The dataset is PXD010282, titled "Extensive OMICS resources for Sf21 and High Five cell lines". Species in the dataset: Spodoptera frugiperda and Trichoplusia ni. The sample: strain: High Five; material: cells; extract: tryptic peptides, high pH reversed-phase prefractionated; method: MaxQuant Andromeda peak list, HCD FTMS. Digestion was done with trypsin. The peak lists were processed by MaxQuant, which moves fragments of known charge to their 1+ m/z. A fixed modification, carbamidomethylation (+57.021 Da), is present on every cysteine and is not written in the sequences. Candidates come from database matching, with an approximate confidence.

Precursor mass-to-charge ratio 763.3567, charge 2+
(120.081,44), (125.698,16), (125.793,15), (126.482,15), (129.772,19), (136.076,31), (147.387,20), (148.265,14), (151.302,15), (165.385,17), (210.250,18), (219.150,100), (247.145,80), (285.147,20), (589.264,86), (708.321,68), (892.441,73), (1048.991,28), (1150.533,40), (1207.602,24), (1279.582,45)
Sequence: VFEEEALTW(ox)EEK 35% / none of these 65%
Matched peaks:
ion	m/z
immonium F	120.081
a2	219.150
b2	247.145
y4-18	589.264
y5	708.321
y7	892.441
y9	1150.533
y10	1279.582